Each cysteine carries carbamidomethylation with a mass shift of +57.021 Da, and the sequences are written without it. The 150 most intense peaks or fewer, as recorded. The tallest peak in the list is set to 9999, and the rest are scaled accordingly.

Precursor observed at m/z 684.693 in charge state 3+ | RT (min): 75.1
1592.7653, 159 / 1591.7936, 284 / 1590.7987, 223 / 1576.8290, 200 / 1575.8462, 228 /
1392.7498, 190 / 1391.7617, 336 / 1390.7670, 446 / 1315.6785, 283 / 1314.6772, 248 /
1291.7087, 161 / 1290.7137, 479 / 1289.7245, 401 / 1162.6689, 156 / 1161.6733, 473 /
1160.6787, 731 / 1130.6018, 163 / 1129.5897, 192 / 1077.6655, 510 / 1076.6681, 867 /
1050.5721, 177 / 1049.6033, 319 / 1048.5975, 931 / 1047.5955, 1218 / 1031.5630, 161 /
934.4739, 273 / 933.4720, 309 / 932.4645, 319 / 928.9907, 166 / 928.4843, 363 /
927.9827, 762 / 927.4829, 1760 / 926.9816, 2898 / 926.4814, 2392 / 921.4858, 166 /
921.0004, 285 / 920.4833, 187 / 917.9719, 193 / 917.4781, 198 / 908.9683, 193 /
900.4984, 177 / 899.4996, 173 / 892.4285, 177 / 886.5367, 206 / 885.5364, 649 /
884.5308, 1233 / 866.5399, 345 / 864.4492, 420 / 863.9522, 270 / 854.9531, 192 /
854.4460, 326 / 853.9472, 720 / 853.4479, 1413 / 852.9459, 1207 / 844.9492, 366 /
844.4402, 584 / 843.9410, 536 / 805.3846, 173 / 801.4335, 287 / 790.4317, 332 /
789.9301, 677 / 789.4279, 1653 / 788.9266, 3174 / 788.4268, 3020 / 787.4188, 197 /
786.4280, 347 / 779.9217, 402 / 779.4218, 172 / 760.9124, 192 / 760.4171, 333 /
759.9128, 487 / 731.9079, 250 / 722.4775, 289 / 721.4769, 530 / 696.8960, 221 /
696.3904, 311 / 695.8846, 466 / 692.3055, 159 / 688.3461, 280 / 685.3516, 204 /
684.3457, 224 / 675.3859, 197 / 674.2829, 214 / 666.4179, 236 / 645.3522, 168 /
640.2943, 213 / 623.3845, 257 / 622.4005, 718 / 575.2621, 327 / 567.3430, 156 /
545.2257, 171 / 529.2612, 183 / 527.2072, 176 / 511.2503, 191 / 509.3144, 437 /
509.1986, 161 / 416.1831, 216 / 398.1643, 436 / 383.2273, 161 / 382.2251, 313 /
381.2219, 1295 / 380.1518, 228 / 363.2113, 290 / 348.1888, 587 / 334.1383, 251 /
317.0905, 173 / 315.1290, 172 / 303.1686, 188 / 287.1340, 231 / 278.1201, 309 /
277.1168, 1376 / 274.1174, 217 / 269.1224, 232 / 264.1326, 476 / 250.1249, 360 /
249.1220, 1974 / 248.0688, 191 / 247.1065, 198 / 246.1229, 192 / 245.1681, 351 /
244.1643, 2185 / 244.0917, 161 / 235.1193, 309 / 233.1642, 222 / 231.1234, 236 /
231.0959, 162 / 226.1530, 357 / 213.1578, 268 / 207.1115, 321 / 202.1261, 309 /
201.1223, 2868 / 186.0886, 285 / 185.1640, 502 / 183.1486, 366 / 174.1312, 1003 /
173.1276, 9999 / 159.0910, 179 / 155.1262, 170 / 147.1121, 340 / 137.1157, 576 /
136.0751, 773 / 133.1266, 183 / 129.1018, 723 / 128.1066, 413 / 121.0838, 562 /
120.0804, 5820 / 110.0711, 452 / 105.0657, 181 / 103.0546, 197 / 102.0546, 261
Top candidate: SIFEGGATELYYVLKHPK - confident, 99%
Modifications: none; Formula: C97H146N22O27; Calculated mass: 2051.0728 Da; Share of listed intensity explained: 77%; Cleavages seen: 14 of 17; From protein: LIM domain-binding protein 1 (LDB1, Q86U70); Position in protein: 130-147; Precursor neutral mass: 2051.057 Da; Residues whose order the peaks leave open: S1-I2, G6-A7, Y12-V13
Interpreted peaks: {"173.1276": "a_2", "120.0804": "imm F", "788.9266": "y_14(2+) M+1", "788.4268": "y_14(2+)", "926.9816": "y_16(2+) M+1", "201.1223": "b_2", "926.4814": "y_16(2+)", "244.1643": "y_2", "249.1220": "internal-FE-CO", "927.4829": "y_16(2+) M+2", "789.4279": "y_14(2+) M+2", "853.4479": "y_15(2+) M+1", "277.1168": "internal-FE", "381.2219": "y_3", "884.5308": "y_7", "1047.5955": "y_8", "852.9459": "y_15(2+)", "174.1312": "a_2 M+1", "1048.5975": "y_8 M+1", "136.0751": "imm Y", "927.9827": "y_16(2+) M+3", "1160.6787": "y_9", "129.1018": "y_1-H2O", "853.9472": "y_15(2+) M+2", "622.4005": "y_5", "789.9301": "y_14(2+) M+3", "885.5364": "y_7 M+1", "348.1888": "b_3", "844.4402": "y_15-H2O(2+) M+1", "121.0838": "imm F M+1", "843.9410": "y_15-H2O(2+)", "185.1640": "internal-VL-CO", "759.9128": "y_13(2+)", "1161.6733": "y_9 M+1", "695.8846": "y_11(2+)", "110.0711": "imm H", "1390.7670": "y_11", "509.3144": "y_4", "779.9217": "y_14-NH3(2+)", "1289.7245": "y_10", "844.9492": "y_15-H2O(2+) M+2", "250.1249": "internal-FE-CO M+1", "226.1530": "y_2-H2O", "245.1681": "y_2 M+1", "147.1121": "y_1", "1391.7617": "y_11 M+1", "760.4171": "y_13(2+) M+1", "854.4460": "y_15(2+) M+3", "1049.6033": "y_8 M+2", "382.2251": "y_3 M+1", "696.3904": "y_11(2+) M+1", "202.1261": "b_2 M+1", "235.1193": "internal-HP", "278.1201": "internal-FE M+1", "363.2113": "y_3-H2O", "213.1578": "internal-VL", "102.0546": "imm E", "334.1383": "internal-FEG", "287.1340": "internal-GGAT", "1575.8462": "y_14", "696.8960": "y_11(2+) M+2", "886.5367": "y_7 M+2", "917.4781": "y_16-H2O(2+)", "917.9719": "y_16-H2O(2+) M+1", "760.9124": "y_13(2+) M+2", "779.4218": "y_14-H2O(2+)", "315.1290": "internal-EGGA", "231.0959": "internal-TE", "383.2273": "y_3 M+2", "244.0917": "internal-EGG", "1162.6689": "y_9 M+2"}

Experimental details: The sample material stems from Homo sapiens. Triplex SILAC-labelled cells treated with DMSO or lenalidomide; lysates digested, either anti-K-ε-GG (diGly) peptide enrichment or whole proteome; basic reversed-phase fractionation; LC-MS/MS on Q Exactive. Sample conditions: extract: whole proteome; method: triplex SILAC (light/medium/heavy), basic reversed-phase fractionation, Q Exactive; silac mix: light lenalidomide 1 uM, medium lenalidomide 10 uM, heavy DMSO; fraction: 23. The protein sample was treated with trypsin for digestion. The fragmentation method was HCD.